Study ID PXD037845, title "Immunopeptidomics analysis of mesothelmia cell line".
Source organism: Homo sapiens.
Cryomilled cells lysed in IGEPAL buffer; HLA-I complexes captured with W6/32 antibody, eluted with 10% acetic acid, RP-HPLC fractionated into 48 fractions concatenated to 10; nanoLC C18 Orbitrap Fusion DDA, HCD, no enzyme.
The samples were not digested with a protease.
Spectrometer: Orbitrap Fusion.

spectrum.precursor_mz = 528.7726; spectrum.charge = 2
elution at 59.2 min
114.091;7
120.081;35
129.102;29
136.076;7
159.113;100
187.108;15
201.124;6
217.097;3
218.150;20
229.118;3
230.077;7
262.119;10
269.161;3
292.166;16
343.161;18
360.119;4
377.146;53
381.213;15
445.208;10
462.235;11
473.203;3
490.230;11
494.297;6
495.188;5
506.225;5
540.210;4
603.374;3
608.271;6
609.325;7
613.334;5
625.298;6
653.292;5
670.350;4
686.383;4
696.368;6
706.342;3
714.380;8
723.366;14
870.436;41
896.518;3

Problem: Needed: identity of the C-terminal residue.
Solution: That is alanine (A).

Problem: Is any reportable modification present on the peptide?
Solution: No.

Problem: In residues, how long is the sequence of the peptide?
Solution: It contains 9 residues.

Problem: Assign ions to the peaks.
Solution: y2 = 218.150 | y3 = 381.213 | y4 = 494.297 | y5 = 609.325 | y6 = 723.366 | y7 = 870.436 | b2 = 187.108 | y2-NH3 = 201.124 | y6-NH3 = 706.342 | a2 = 159.113 | int(DL) = 229.118 | int(ND) = 230.077 | int(FN) = 262.119 | int(YK) = 292.166 | int(NDL) = 343.161 | int(FND) = 377.146 | int(FNDL) = 490.230 | int(NDLY) = 506.225 | imm. F = 120.081 | imm. Y = 136.076

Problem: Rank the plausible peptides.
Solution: SVFNDLYKA (0.99)

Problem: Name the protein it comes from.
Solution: Protein ECT2 (ECT2, Q9H8V3), residues 136 to 144.

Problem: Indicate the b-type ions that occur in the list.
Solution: b2.

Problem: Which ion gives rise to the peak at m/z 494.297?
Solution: The ion observed at m/z 494.297 is y4. It represents the last 4 residues (LYKA), charge 1+.

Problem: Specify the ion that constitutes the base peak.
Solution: m/z 159.113 is labelled a2, which refers to the first 2 residues (SV), charge 1+, minus CO.